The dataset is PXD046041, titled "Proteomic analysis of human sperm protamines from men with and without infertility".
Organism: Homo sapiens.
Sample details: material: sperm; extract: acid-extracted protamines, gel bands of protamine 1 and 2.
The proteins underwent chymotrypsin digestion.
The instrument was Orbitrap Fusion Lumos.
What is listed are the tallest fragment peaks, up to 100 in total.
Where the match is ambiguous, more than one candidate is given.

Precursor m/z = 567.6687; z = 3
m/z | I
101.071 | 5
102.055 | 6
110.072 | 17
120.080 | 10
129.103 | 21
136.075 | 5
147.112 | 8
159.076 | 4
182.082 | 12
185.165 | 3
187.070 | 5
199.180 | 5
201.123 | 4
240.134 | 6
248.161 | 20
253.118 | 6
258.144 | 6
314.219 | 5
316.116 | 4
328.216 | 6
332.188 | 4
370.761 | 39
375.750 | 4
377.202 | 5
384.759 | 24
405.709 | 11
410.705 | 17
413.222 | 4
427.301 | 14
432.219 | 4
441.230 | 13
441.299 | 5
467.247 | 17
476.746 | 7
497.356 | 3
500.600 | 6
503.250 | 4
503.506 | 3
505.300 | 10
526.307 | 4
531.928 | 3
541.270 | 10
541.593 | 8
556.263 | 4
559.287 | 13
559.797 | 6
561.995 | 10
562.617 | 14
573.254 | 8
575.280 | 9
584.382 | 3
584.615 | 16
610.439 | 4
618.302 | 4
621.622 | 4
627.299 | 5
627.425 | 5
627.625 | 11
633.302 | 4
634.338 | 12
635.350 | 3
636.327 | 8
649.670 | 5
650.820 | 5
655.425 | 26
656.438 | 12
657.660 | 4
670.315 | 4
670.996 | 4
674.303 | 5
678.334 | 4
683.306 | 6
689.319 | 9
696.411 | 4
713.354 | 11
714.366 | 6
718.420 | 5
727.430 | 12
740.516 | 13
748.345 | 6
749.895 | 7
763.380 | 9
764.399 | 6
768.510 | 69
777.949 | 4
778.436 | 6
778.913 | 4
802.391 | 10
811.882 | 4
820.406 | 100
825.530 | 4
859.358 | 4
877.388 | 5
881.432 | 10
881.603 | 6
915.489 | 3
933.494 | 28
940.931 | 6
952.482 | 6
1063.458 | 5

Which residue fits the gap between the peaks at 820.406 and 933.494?
Taking the difference yields 113.088, in agreement with leucine or isoleucine (L/I), residue mass 113.084.

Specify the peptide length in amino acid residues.
Length: 15 residues.

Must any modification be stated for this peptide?
None to report.

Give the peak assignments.
147.112 y1; 248.161 y2; 377.202 y3; 505.300 y4; 634.338 y5; 763.380 y6; 820.406 y7; 410.705 y7++; 933.494 y8; 467.247 y8++; 497.356 b4; 584.382 b5; 655.425 b6; 328.216 b6++; 768.510 b7; 384.759 b7++; 881.603 b8; 441.299 b8++; 727.430 b13++; 777.949 b14++; 129.103 y1-H2O; 802.391 y7-H2O; 915.489 y8-H2O; 778.436 y14-NH3++; 375.750 b7-H2O++; 718.420 b13-H2O++; 740.516 a7; 561.995 prec-NH3+++; 159.076 internal SA; 187.070 internal GE; 240.134 internal EK-H2O; 258.144 internal EK; 316.116 internal GEE; 102.055 imm. E

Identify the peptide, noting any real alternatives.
{"KRLVSALIGEEKETK": "confident, 99%"}

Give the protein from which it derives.
A-kinase anchor protein 4 (AKAP4, Q5JQC9), residues 428 to 442.

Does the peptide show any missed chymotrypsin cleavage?
The chain stayed uncut after L3 and L7, which makes 2.

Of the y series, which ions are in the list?
y1, y2, y3, y4, y5, y6, y7 and y8.